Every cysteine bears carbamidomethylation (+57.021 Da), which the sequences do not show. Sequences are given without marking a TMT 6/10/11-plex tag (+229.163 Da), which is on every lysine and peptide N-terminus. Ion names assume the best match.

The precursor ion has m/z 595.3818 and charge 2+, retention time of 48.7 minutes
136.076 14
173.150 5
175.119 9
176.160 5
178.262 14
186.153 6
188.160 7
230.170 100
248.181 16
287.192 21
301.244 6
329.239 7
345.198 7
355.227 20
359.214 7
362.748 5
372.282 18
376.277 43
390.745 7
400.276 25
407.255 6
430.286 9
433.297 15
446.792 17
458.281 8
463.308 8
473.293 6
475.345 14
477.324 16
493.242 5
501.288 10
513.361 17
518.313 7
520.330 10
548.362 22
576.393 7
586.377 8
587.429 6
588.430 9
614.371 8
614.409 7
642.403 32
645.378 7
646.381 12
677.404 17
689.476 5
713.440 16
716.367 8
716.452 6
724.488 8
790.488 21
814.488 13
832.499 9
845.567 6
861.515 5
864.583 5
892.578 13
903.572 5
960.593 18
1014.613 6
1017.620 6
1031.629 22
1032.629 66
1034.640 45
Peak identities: 376.277 y(1) +K; 477.324 y(2) +T; 548.362 y(3) +A; 677.404 y(4) +E; 790.488 y(5) +L; 903.572 y(6) +I; 287.192 b(1) +G; 400.276 b(2) +I; 513.361 b(3) +L; 642.403 b(4) +E; 713.440 b(5) +A; 814.488 b(6) +T; 372.282 a(2); 614.409 a(4); 586.377 prec-H2O^2; 230.170 whole tag
Possible peptides: {"GILEATK": "90%", "GLLEATK": "5%"}
Calculated monoisotopic mass: 1188.7484 Da | Intensity explained: 42% | Measured neutral mass: 1188.749 Da

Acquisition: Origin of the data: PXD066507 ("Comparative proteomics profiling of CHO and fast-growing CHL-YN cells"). organism=Cricetulus griseus. Experimental condition: tmt channels: CHO-K1-IgG cells, CHL-YN-IgG cells, lung tissue (triplicates); fraction: 12. Proteins were cut into peptides with trypsin. Recorded with HCD fragmentation (instrument: Orbitrap Fusion Lumos).